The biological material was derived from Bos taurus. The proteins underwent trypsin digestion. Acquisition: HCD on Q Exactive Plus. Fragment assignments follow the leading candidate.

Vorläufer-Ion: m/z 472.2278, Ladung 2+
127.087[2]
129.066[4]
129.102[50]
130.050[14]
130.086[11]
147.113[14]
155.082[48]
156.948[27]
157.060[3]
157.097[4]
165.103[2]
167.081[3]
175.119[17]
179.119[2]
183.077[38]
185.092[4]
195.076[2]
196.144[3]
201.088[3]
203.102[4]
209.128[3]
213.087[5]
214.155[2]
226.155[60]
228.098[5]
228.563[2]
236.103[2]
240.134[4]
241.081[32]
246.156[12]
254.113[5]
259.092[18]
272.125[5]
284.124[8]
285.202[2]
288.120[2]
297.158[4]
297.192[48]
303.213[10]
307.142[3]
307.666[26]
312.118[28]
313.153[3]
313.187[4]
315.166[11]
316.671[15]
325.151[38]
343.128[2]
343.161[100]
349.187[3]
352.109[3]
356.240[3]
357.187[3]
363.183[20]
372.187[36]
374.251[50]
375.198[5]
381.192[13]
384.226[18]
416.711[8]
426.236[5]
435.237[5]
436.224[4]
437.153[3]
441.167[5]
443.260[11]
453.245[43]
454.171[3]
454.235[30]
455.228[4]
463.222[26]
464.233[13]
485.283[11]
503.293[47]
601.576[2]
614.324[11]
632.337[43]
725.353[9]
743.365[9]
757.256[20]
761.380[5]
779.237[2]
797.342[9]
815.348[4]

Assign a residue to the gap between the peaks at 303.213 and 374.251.
That is a gap of 71.038, so it matches alanine (A) (residue mass 71.037).

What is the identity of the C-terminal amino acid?
Lysine (K)

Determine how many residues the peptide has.
Peptide length = 8 residues.

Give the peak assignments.
147.113 -> y1; 303.213 -> y2; 374.251 -> y3; 503.293 -> y4; 632.337 -> y5; 316.671 -> y5 2+; 761.380 -> y6; 381.192 -> y6 2+; 416.711 -> y7 2+; 183.077 -> b2; 312.118 -> b3; 797.342 -> b7; 129.102 -> y1-H2O; 130.086 -> y1-NH3; 285.202 -> y2-H2O; 356.240 -> y3-H2O; 485.283 -> y4-H2O; 614.324 -> y5-H2O; 307.666 -> y5-H2O 2+; 743.365 -> y6-H2O; 372.187 -> y6-H2O 2+; 155.082 -> a2; 284.124 -> a3; 463.222 -> prec-H2O 2+; 357.187 -> internal EAR

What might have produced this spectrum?
* (pyro)-QAEEEARK [very strong, 99%]

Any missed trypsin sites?
Missed sites: 1, after R7.